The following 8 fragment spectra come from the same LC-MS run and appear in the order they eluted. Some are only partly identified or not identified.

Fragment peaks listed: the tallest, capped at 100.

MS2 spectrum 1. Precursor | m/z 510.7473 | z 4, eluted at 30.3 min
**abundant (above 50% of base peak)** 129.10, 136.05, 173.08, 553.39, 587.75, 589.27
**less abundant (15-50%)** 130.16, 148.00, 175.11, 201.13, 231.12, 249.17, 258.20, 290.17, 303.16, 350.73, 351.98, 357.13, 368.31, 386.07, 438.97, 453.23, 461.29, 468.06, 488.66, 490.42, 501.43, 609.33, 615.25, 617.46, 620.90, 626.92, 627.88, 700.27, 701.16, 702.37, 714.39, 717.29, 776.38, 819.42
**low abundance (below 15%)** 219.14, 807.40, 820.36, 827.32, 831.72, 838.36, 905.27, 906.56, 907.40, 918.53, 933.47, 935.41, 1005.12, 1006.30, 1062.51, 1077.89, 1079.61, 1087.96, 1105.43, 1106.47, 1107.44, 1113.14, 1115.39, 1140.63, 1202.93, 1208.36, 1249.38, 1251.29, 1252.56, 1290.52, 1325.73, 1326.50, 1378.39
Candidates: {"DDDDAFANALSGFPTTVRK": "probable", "GDYHRYLAEFAQGNDRK": "unlikely"}
Different peptides fit this precursor.
Monoisotopic mass: 2038.9596 Da
Matched intensity: 31%
Ions assigned (first sequence): 129.10 is y1-H2O | 231.12 is b2 | 303.16 is y2 | 453.23 is y8++ | 461.29 is b4 | 468.06 is b9++ | 553.39 is y10++ | 587.75 is b12-H2O++ | 589.27 is y11++ | 905.27 is y17++ or y8 | 935.41 is b9 | 1105.43 is y10 | 1106.47 is y10 iso1

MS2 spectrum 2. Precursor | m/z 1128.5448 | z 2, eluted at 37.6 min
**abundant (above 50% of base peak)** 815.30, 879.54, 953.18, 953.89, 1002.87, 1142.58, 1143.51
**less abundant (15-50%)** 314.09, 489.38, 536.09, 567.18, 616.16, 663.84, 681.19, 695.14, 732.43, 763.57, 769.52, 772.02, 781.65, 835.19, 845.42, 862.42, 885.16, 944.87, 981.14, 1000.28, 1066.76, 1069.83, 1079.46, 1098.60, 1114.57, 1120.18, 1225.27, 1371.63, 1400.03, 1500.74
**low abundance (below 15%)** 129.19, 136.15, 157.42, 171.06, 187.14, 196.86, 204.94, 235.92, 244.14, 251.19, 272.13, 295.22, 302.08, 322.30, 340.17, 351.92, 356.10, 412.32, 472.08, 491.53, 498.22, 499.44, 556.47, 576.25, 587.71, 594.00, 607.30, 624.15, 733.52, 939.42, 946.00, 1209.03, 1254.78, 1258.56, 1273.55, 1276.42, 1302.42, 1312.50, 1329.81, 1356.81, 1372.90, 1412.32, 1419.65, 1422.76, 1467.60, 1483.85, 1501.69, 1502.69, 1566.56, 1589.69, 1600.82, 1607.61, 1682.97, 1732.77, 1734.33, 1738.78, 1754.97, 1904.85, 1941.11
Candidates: {"TC[Trioxidation]VFEKENDPTVLRSPSTGK": "probable"}
Monoisotopic mass: 2255.0740 Da
Matched intensity: 42%
Species: Xenopus laevis
Ions assigned: 129.19 is y1-H2O | 187.14 is y2-NH3 | 351.92 is b3 | 472.08 is y5-NH3 | 489.38 is y5 | 576.25 is y6 | 732.43 is y7 | 733.52 is y7 iso1 | 815.30 is y15++ | 845.42 is y8 | 879.54 is y16++ | 885.16 is b7 | 953.18 is y17++ | 1002.87 is y18++ | 1114.57 is b9 | 1142.58 is y11 | 1143.51 is y11 iso1 | 1312.50 is b11 | 1371.63 is y13 | 1483.85 is y14-NH3 | 1500.74 is y14 | 1501.69 is y14 iso1 | 1904.85 is y17

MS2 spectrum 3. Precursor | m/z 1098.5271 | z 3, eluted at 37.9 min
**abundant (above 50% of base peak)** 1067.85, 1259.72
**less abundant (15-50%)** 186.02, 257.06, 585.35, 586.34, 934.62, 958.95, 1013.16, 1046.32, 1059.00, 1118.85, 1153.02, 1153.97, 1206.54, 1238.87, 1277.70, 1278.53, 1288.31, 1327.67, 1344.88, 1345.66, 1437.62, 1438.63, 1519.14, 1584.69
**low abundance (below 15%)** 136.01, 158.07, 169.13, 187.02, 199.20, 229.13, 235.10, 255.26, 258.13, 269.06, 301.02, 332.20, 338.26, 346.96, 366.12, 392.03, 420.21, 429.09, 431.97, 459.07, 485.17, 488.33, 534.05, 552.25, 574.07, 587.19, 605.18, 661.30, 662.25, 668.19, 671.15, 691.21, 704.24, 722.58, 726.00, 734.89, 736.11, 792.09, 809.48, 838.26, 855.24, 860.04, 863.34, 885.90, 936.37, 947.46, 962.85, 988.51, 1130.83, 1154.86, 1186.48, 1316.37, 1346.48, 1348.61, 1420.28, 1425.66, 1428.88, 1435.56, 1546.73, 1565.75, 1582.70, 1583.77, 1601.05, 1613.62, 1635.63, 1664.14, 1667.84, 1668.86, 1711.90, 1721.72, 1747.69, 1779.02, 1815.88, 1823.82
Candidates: {"NAAYGQGGGPDGNPLGGVQ[Deamidated]PHAAPGNESHPVLEK": "likely", "NAAYGQGGGPDGN[Deamidated]PLGGVQPHAAPGNESHPVLEK": "unlikely"}
Positional isomers that this scan does not fully resolve.
Species: Xenopus laevis
Ions assigned (first sequence): 136.01 is imm(Y) | 158.07 is a2 | 169.13 is b2-NH3 | 186.02 is b2 | 229.13 is a3 | 257.06 is b3 | 420.21 is b4 | 459.07 is b5-H2O | 488.33 is y4 | 585.35 is y5 | 605.18 is b6 | 662.25 is b7 | 792.09 is b18++ or y15++ | 809.48 is y7 | 855.24 is b10-H2O | 934.62 is y18++ | 936.37 is b30+++ | 958.95 is y30+++ | 962.85 is y19++ | 1013.16 is y31+++ | 1059.00 is y21-H2O++ | 1067.85 is y21++ | 1153.97 is y23++ | 1206.54 is y11 | 1259.72 is y25++ | 1277.70 is y12 or b28-H2O++ | 1288.31 is y26++ | 1344.88 is y28++ | 1348.61 is y13 | 1437.62 is y30++ | 1519.14 is y31++ | 1582.70 is b18 or y15

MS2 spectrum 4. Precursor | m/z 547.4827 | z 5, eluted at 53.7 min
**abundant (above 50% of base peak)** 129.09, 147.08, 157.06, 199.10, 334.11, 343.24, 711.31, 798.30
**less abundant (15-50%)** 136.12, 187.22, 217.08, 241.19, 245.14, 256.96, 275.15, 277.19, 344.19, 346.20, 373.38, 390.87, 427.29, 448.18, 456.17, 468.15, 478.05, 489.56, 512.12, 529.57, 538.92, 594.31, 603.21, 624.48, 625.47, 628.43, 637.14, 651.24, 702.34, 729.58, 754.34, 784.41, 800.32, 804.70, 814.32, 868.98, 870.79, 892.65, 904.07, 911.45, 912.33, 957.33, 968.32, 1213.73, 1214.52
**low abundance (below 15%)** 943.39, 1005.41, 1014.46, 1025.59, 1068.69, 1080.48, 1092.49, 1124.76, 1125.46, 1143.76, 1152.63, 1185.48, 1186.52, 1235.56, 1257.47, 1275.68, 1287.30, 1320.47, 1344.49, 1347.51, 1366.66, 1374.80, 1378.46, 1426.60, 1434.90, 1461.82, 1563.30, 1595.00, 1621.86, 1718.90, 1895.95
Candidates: {"TDEGHPFKPLLEKDITLSSDSFQK isolated at M+1": "confident"}
Monoisotopic mass: 2731.3705 Da
Matched intensity: 24%
Ions assigned: 129.09 is y1-H2O | 147.08 is y1 | 217.08 is b2 | 275.15 is y2 | 346.20 is b3 | 637.14 is b6 | 711.31 is y6 | 784.41 is b7 | 798.30 is y7 | 804.70 is b14++ | 911.45 is y8 | 968.32 is b17++ | 1125.46 is y10 | 1235.56 is b11

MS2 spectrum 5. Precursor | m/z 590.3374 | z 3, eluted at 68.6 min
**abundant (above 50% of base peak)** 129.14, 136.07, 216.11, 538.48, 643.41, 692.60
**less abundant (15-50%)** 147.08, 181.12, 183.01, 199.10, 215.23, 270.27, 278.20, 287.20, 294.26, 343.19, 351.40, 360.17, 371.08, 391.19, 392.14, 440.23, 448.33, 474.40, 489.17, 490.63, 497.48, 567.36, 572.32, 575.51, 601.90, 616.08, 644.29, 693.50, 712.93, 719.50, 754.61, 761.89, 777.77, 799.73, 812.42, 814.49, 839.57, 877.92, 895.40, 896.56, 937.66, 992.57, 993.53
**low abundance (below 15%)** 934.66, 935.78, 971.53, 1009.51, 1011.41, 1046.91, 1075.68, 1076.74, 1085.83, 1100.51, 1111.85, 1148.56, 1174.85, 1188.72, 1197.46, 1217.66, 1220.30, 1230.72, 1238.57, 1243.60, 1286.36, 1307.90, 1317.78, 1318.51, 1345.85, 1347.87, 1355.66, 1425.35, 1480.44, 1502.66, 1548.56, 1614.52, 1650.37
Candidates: {"SQAVPIT[Phospho]PPPVITLKK": "confident"}
Monoisotopic mass: 1767.9900 Da
Matched intensity: 41%
Ions assigned: 129.14 is y1-H2O | 147.08 is y1 | 216.11 is b2 | 287.20 is b3 | 351.40 is y6++ | 392.14 is y10+++ | 448.33 is y8++ | 489.17 is y4 or y13-H2O+++ | 538.48 is y10-H3PO4++ | 575.51 is b11-H2O++ | 643.41 is y12-H3PO4++ | 692.60 is y12++ | 777.77 is y14++ | 812.42 is b15++ | 971.53 is b9 | 992.57 is y9 | 993.53 is y9 iso1 | 1075.68 is y10-H3PO4 | 1188.72 is y11-H3PO4

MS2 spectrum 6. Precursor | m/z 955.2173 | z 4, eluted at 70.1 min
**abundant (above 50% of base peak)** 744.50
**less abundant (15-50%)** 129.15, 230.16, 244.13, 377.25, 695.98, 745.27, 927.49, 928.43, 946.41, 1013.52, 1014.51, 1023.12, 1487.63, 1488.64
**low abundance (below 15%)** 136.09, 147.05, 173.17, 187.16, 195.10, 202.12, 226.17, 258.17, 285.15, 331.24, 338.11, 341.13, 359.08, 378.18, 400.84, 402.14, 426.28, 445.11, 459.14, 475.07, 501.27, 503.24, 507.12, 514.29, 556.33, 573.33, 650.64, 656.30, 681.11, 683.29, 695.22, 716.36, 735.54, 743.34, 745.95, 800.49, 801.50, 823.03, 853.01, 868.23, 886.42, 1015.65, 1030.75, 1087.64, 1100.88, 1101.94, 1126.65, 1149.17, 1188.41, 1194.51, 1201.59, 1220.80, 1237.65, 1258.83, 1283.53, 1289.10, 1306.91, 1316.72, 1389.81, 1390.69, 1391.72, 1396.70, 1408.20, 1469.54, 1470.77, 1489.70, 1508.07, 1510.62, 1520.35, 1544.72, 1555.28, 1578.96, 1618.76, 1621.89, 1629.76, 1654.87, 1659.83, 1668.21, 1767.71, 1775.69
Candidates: {"TQTGANTSGQIQETNSGVNLDTLPPVT[Phospho]PSLSKPEQK": "confident"}
Monoisotopic mass: 3816.8419 Da
Matched intensity: 36%
Species: Xenopus laevis
Ions assigned: 147.05 is y1 | 202.12 is a2 | 230.16 is b2 | 258.17 is y2-NH3 | 331.24 is b3 | 459.14 is b5 | 501.27 is y4 | 556.33 is b6-NH3 | 573.33 is b6 | 656.30 is b7-H2O | 695.98 is y12++ | 716.36 is y6 | 743.34 is b8-H2O | 744.50 is y13++ | 946.41 is b10 | 1013.52 is y9 | 1100.88 is y20++ or b22-H2O++ | 1194.51 is y10 | 1201.59 is y22++ | 1389.81 is y13-H3PO4 | 1390.69 is y12 | 1391.72 is y12 iso1 | 1487.63 is y13 | 1618.76 is b16

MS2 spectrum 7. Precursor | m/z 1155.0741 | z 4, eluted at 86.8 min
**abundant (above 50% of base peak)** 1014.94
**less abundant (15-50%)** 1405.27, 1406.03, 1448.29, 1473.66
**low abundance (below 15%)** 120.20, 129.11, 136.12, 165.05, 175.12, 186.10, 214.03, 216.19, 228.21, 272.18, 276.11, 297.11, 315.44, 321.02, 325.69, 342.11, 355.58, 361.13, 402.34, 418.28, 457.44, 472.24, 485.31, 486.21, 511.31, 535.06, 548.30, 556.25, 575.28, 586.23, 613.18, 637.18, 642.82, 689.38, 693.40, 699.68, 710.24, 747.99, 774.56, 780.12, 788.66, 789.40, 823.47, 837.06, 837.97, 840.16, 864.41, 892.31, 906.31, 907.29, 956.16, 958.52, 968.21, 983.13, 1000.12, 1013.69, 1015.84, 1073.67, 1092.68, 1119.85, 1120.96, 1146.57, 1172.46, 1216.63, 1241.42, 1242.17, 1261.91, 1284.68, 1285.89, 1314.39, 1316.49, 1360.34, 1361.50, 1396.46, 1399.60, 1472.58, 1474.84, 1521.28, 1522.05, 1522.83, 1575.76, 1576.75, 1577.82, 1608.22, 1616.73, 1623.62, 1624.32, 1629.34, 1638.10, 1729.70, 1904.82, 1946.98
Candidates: {"FQKPIERIEDDGFPPESSLNYELEREVPLDDFTPPNNLR isolated at M+1": "likely", "FQKPIERIEDDGFPPESSLN[Deamidated]YELEREVPLDDFTPPNNLR": "unlikely"}
The extra dalton could be deamidation or an isotope peak.
Ions assigned (first sequence): 136.12 is imm(Y) | 175.12 is y1 | 276.11 is b2 | 613.18 is y5 | 693.40 is y6-NH3 | 710.24 is y6 | 788.66 is b13++ | 837.06 is b14++ | 958.52 is y8 | 1014.94 is y26+++ | 1284.68 is y11-NH3 | 1405.27 is y36+++ | 1406.03 is b36+++ | 1521.28 is y26++ | 1575.76 is b13 | 1576.75 is b13 iso1

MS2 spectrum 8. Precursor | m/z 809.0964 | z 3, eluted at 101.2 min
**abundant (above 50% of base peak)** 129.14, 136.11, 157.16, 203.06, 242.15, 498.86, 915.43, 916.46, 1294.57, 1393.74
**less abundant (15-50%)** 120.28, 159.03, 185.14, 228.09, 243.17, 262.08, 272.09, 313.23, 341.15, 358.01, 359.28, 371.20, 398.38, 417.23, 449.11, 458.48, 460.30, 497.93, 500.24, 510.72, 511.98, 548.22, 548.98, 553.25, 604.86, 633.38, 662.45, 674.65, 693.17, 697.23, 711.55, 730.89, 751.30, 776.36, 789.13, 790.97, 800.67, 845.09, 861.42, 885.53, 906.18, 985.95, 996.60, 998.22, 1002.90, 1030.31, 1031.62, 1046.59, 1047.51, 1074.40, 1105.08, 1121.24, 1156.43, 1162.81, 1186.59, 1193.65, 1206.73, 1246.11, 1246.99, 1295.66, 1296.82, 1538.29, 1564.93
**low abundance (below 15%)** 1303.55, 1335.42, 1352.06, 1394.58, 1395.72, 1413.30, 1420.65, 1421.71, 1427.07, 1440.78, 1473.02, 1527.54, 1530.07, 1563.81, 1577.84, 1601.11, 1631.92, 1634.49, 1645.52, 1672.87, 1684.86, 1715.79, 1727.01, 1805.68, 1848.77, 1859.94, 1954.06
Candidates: {"LAGVIEDYGLVTFMPLSIKDDK isolated at M+1": "confident"}
Monoisotopic mass: 2423.2658 Da
Matched intensity: 34%
Ions assigned: 129.14 is y1-H2O | 136.11 is imm(Y) | 157.16 is a2 | 185.14 is b2 | 242.15 is b3 | 262.08 is y2 | 313.23 is a4 | 341.15 is b4 | 458.48 is y8++ | 697.23 is y12++ | 861.42 is b8 | 915.43 is y8 | 985.95 is y17++ | 1031.62 is b10 | 1046.59 is y9 | 1047.51 is y9 iso1 | 1156.43 is y21++ | 1193.65 is y10 | 1294.57 is y11 | 1295.66 is y11 iso1 | 1393.74 is y12 | 1394.58 is y12 iso1 | 1563.81 is y14 | 1727.01 is y15 | 1954.06 is y17-NH3

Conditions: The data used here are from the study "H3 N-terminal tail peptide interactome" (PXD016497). Source organism: Xenopus laevis. Experimental condition: material: egg extract; extract: biotinylated H3.3 N-terminal tail peptide pull-down, streptavidin beads. Proteolytic enzyme: trypsin. Mass spectrometer: Orbitrap Fusion. Fragmentation method: HCD. Low-resolution MS/MS; allow 0.5 m/z on fragment masses.